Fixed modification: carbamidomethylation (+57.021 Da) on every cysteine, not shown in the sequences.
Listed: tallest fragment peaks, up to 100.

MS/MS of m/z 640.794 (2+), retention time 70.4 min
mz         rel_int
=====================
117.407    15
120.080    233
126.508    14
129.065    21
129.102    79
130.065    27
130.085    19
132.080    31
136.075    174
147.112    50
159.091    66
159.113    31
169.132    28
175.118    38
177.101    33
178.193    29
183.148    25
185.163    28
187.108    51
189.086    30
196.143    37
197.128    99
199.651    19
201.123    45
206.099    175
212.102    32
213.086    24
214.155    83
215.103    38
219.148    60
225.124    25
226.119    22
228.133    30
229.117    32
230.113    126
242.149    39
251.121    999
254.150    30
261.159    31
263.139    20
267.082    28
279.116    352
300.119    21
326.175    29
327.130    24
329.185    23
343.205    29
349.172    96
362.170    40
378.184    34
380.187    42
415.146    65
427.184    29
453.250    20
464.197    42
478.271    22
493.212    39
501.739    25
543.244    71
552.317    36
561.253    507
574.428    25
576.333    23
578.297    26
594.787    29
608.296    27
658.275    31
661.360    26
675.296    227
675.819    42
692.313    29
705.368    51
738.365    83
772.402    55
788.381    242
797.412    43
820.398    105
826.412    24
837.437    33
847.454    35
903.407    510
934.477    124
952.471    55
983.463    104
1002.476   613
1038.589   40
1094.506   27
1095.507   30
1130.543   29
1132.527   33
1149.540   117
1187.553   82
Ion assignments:
m/z 120.080: F immonium
m/z 129.102: y1-H2O
m/z 130.085: y1-NH3
m/z 147.112: y1
m/z 187.108: internal VD-CO
m/z 201.123: internal DL-CO
m/z 212.102: internal NP
m/z 213.086: internal PD
m/z 215.103: internal VD
m/z 228.133: internal LN
m/z 229.117: internal DL
m/z 251.121: a2
m/z 279.116: b2
m/z 300.119: internal PDS
m/z 327.130: internal NPD
m/z 349.172: y3
m/z 362.170: internal FVD
m/z 378.184: b3
m/z 415.146: internal PDSD
m/z 464.197: y4
m/z 493.212: b4
m/z 501.739: y9++
m/z 543.244: y5-H2O
m/z 561.253: y5
m/z 658.275: y6-NH3
m/z 675.296: y6
m/z 788.381: y7
m/z 903.407: y8
m/z 1002.476: y9
m/z 1132.527: y10-NH3
m/z 1149.540: y10
Peptide call: MFVDLNPDSDK [99%]
Modified residues: none | Chemical formula: C55H85N13O20S | Calculated mass: 1279.5755 Da | Cleavages seen: 9 of 10 | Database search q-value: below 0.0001 | Observed mass: 1279.573 Da | Residues whose order the peaks leave open: S9-D10

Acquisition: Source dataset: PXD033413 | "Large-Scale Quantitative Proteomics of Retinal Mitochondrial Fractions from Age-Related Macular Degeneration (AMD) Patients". Species: Homo sapiens. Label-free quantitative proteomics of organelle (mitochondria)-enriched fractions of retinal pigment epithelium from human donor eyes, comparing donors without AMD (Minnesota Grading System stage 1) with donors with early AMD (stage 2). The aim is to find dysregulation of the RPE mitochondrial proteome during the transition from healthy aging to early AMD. The sample: material: retinal pigment epithelium, organelle-enriched fraction; clinical group: early AMD (Minnesota Grading System stage 2). The protease here was trypsin. Instrument for these spectra: Orbitrap Fusion Lumos.